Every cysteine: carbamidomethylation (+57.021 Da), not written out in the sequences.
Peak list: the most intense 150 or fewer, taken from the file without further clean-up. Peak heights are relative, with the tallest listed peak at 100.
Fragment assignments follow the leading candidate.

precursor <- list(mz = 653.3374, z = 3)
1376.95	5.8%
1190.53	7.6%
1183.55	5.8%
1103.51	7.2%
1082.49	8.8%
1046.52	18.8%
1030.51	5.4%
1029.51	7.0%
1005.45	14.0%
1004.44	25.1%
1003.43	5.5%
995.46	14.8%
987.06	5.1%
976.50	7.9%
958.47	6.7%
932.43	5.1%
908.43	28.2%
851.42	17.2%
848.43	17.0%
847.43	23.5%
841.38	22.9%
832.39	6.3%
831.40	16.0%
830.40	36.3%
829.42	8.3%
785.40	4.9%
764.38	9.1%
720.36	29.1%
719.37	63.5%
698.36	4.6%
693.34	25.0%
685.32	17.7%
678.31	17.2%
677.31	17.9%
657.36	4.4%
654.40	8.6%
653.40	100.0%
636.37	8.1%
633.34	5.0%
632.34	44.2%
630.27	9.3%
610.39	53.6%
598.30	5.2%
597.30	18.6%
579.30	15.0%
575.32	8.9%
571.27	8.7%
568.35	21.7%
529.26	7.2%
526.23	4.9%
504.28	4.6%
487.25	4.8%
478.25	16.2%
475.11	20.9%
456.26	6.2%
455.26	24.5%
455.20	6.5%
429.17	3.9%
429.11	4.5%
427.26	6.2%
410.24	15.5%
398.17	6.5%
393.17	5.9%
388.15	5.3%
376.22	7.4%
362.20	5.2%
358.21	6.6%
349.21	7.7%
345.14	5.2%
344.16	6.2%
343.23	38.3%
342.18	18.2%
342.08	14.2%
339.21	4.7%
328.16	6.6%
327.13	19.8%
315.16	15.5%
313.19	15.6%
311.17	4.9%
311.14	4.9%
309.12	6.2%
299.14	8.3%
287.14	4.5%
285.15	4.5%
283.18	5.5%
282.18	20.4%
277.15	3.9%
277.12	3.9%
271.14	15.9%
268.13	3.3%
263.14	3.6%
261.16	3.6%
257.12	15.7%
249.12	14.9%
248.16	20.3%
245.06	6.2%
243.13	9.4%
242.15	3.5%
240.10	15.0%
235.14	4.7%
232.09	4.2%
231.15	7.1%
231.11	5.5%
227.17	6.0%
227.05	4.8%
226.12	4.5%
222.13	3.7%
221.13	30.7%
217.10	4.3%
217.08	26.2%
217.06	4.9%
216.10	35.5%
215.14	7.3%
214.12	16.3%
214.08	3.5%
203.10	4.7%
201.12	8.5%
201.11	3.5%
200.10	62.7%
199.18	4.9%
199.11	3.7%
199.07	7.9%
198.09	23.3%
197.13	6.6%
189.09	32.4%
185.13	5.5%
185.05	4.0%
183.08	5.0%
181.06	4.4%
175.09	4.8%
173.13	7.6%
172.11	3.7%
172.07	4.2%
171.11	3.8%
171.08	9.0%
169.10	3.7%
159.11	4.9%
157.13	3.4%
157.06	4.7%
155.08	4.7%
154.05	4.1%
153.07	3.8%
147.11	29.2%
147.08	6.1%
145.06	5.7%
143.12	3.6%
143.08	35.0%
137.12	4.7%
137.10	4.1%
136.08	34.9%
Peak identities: y1 +K 147.11; y2 +T 248.16; y3 +Q 376.22; y4 +Q 504.28; y5 +A 575.32; y6 +G 632.34; y7 +S 719.37; y8 +Q 847.43; y10 +AQ 1046.52; b2 +AA 143.08; b3 +A 214.12; b4 +Q 342.18; b5 +L 455.26; b6 +L 568.35; y3-H2O 358.21; y4-NH3 487.25; y8-H2O 829.42; y8-NH3 830.40; y9-NH3 958.47; y10-NH3 1029.51; a5 427.26; int SGA-H2O 198.09; int SGA 216.10; int GAQ 257.12; int AAQ 271.14; int AQL 313.19; int AQQ 328.16; int QQS 344.16; int SGA iso1 217.10; y8-NH3 iso1 831.40; y8-NH3 iso2 832.39; y8 iso1 848.43; y10-NH3 iso1 1030.51
Assignment: AAAQLLQSQ[+0.9840]AQQSGAQQTK
Confidence: 0.45
Close rivals: AAAQLLQ[+0.9840]SQAQQSGAQQTK [0.40]; AAAQLLQSQAQQSGAQQTK as its M+1 isotope [0.05]
Protein: Septin-11 (SEPTIN11, Q9NVA2); Location: 400-418; Taxon: Homo sapiens; Observed mass: 1956.990 Da

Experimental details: Sample from Homo sapiens. The sample: material: eutopic endometrial stromal cells; clinical group: control (no endometriosis); method: SILAC spike-in standard, Q Exactive LC-MS/MS. Peptides were generated by digestion with trypsin. Frag. method: HCD.